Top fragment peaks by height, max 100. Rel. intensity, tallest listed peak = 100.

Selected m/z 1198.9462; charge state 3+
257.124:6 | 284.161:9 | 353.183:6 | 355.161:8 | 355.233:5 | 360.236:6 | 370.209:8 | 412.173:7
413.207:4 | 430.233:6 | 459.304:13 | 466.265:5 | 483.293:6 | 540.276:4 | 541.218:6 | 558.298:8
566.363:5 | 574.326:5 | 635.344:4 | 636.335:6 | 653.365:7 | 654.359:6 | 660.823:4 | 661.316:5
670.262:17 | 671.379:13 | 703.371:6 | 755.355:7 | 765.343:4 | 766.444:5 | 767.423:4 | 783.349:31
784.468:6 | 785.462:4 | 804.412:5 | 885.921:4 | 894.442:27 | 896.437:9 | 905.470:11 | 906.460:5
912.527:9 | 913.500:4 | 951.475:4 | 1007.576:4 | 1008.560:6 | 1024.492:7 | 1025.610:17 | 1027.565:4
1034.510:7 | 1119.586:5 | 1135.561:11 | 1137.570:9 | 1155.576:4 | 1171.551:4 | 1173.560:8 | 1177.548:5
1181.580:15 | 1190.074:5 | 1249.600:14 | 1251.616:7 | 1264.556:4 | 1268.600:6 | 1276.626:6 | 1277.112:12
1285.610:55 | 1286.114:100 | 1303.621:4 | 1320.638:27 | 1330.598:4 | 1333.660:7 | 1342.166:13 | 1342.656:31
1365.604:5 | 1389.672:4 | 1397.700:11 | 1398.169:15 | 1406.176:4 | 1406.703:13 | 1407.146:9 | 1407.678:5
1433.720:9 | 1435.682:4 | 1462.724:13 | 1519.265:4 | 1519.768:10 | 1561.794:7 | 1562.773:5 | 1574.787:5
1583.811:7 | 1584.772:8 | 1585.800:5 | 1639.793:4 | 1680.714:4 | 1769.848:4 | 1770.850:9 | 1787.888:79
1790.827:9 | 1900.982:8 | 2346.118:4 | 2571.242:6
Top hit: STLQQLLQLPQGEEEIPEQIANTETTEDVKGR, probability 99%
Modifications: none
Calculated mass: 3593.8061 Da
Cleavages seen: 20 of 31
Protein match: Condensin complex subunit 1 (NCAPD2, Q15021)
Organism: Homo sapiens
Observed mass: 3593.817 Da
Stretches of unproven order: S1-Q4, P10-E15, P17-E18, K30-R32
Ions assigned: 360.236: y3 | 459.304: y4 | 574.326: y5 | 703.371: y6 | 804.412: y7 | 905.470: y8 | 1034.510: y9 | 1135.561: y10 | 1249.600: y11 | 1320.638: y12 | 660.823: y12++ | 1433.720: y13 | 1561.794: y14 | 1787.888: y16 | 894.442: y16++ | 1900.982: y17 | 1285.610: y23++ | 1342.166: y24++ | 1406.176: y25++ | 1462.724: y26++ | 1519.265: y27++ | 430.233: b4 | 558.298: b5 | 671.379: b6 | 784.468: b7 | 912.527: b8 | 1025.610: b9 | 1303.621: y12-NH3 | 1769.848: y16-H2O | 1770.850: y16-NH3 | 885.921: y16-NH3++ | 1276.626: y23-H2O++ | 1277.112: y23-NH3++ | 1333.660: y24-NH3++ | 1397.700: y25-NH3++ | 1574.787: y28-NH3++ | 284.161: b3-H2O | 413.207: b4-NH3 | 540.276: b5-H2O | 653.365: b6-H2O | 654.359: b6-NH3 | 766.444: b7-H2O | 767.423: b7-NH3 | 1007.576: b9-H2O | 1008.560: b9-NH3 | 257.124: QQ internal | 355.161: PEQ internal | 355.233: QLL internal | 370.209: LQQ internal | 483.293: LQQL internal | 1286.114: y23++ 13C | 1519.768: y27++ 13C

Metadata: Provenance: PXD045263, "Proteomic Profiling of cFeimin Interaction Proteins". Material from Homo sapiens was analysed. Sample conditions: strain: HSkMC; material: skeletal muscle cells; genotype: overexpression of Flag-tagged cFeimin; treatment: adenoviral infection; bait Flag-cFeimin; time: 48 h differentiation; extract: anti-Flag (DYKDDDK) agarose pull-down; fraction: gel region 75-150 kDa. Protease: trypsin. The peptide ions were fragmented by HCD; the mass spectrometer was Orbitrap Fusion.